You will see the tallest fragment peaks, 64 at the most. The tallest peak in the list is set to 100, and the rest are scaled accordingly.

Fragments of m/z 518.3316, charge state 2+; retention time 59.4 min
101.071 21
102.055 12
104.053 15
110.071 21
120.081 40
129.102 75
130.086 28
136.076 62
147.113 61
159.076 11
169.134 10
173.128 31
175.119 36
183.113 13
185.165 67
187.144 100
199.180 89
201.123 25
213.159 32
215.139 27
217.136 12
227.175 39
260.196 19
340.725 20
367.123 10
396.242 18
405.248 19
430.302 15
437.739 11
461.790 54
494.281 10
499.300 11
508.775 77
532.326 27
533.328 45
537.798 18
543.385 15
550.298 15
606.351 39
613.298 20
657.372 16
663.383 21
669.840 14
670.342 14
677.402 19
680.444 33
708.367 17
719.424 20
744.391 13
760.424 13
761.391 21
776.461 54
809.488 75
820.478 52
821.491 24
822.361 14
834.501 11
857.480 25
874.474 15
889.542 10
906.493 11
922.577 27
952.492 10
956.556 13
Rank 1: ILEHLAVLK - moderate, 75% or IIEHLAVLK - very low, 25%
Mass alone cannot separate the I and L versions.
Precursor neutral mass: 1034.649 Da
Fragment annotation (top candidate): 102.055: immonium E | 110.071: immonium H | 129.102: y1-H2O | 130.086: y1-NH3 | 147.113: y1 | 199.180: a2 | 227.175: b2 | 260.196: y2 | 340.725: y6++ | 396.242: y7-H2O++ | 405.248: y7++ | 430.302: y4 | 461.790: y8++ | 543.385: y5 | 677.402: b6 | 680.444: y6 | 776.461: b7 | 809.488: y7 | 889.542: b8 | 922.577: y8

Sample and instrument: Protein cleavage by trypsin. Measured on Orbitrap Exploris 480 (HCD).